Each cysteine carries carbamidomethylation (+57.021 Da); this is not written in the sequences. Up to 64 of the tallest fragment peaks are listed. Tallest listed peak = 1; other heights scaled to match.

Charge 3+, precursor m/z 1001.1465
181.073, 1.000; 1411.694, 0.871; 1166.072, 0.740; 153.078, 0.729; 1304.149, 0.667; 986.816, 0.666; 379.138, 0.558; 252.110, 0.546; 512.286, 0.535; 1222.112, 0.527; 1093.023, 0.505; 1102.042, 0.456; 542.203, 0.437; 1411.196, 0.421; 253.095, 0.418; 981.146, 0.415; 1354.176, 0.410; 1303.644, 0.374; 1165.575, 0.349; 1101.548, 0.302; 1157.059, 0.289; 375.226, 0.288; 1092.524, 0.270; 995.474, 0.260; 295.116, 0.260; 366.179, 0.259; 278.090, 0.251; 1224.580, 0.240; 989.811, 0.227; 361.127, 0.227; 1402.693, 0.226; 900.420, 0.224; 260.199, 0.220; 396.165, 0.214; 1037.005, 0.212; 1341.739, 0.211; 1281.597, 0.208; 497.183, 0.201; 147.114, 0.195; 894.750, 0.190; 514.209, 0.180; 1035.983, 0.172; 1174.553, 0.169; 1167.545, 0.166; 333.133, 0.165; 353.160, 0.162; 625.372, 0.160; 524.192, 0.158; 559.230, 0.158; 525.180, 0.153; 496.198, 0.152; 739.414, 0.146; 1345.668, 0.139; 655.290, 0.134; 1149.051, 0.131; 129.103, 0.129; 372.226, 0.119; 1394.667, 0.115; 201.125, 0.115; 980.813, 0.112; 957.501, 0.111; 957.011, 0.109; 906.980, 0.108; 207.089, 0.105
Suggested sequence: [+43.0058]-HNTYLQECTGQREPTYQLNIHDIK (0.75); alternatively another sequence or form (0.25)
Measured neutral mass: 3000.418 Da
Marked peaks: y1-H2O at 129.103 | y1 at 147.114 | a1 at 153.078 | b1 at 181.073 | int HD at 253.095 | y2 at 260.199 | b2-NH3 at 278.090 | b2 at 295.116 | int IHD at 366.179 | y3 at 375.226 | b3-NH3 at 379.138 | b3 at 396.165 | y4 at 512.286 | b4-NH3 at 542.203 | b4 at 559.230 | y5 at 625.372 | b5-NH3 at 655.290 | y6 at 739.414 | y16++ at 957.011 | parent-NH3+++ at 995.474 | y18-NH3++ at 1093.023 | y18++ at 1101.548 | y18++ M+1 at 1102.042 | y19-NH3++ at 1157.059 | y19++ at 1165.575 | y19++ M+1 at 1166.072 | y20++ at 1222.112 | y21++ at 1303.644 | y21++ M+1 at 1304.149 | y11 at 1341.739 | y22-NH3++ at 1345.668 | y22++ at 1354.176 | y23-NH3++ at 1402.693 | y23++ at 1411.196 | y23++ M+1 at 1411.694

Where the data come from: For digestion, trypsin was used. Spectra were acquired by HCD fragmentation; the instrument was Orbitrap Exploris 480.